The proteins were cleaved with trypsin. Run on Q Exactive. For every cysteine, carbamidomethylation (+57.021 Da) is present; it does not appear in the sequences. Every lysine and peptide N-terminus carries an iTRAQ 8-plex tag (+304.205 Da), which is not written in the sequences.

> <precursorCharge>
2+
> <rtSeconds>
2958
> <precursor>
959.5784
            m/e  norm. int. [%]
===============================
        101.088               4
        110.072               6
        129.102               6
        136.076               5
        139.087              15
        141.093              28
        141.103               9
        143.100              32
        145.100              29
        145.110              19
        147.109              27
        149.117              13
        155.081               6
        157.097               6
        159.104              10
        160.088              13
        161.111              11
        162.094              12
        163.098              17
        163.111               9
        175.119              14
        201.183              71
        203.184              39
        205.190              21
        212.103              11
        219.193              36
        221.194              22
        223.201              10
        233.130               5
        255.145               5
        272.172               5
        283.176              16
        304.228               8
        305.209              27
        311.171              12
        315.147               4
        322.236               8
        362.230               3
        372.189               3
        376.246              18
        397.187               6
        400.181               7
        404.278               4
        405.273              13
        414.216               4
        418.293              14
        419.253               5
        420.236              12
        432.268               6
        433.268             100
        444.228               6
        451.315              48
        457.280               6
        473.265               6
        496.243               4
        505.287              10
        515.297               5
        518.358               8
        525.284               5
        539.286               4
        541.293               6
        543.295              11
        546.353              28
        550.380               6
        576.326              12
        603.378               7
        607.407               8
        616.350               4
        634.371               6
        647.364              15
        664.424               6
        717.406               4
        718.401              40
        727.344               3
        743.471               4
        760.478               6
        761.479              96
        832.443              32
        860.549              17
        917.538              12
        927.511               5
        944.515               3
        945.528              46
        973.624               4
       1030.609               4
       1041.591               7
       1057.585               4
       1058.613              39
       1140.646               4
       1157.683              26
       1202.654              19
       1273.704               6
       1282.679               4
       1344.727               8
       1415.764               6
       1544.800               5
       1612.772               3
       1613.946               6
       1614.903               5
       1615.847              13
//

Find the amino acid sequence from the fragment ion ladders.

Precursor record: m/z 959.5784 | charge 2+ | neutral mass 1917.142 Da.

y ions: C-terminus first, starting mass water plus a proton (19.018):
y1 451.315: +432.297 = K(+304.21)
y2 550.380: +99.065 = V
y3 607.407: +57.027 = G
y4 664.424: +57.017 = G
y5 761.479: +97.055 = P
y6 860.549: +99.070 = V
y7 973.624: +113.075 = L/I
Delta (MH+ - last y): 944.53 = an unresolved gap

Stepping through the b ions from the N-terminus, beginning from a proton (1.007):
b1 433.268: +432.261 = Q with the terminal +304.21
b2 546.353: +113.085 = L/I
b3 603.378: +57.025 = G
b4 718.401: +115.023 = D
b5 832.443: +114.042 = N
b6 945.528: +113.085 = L/I
b7 1058.613: +113.085 = L/I
b8 1157.683: +99.070 = V

QIGDNLIVPGGVK matches; calculated mass 1917.151 Da. The steps do not tell L from I, so the letters chosen there are not shown by the ladders.

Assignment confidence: very strong, 99%
Matched peaks:
212.103  int. PGG
305.209  cleaved tag
311.171  int. VPGG
400.181  int. IGDN
405.273  a(1)
433.268  b(1)
451.315  y(1)
518.358  a(2)
546.353  b(2)
550.380  y(2)
603.378  b(3)
607.407  y(3)
664.424  y(4)
718.401  b(4)
761.479  y(5)
832.443  b(5)
860.549  y(6)
917.538  a(6)
927.511  b(6)-H2O
945.528  b(6)
973.624  y(7)
1030.609  a(7)
1041.591  b(7)-NH3
1058.613  b(7)
1140.646  b(8)-NH3
1157.683  b(8)
Apparently also in the isolation window: AEAAAPYTVLAQSAPR (2+), giving y(1) 175.119, y(2) 272.172, b(2) 505.287, b(3) 576.326, b(4) 647.364, y(11) 1202.654, y(13) 1344.727, y(14) 1415.764, y(15) 1544.800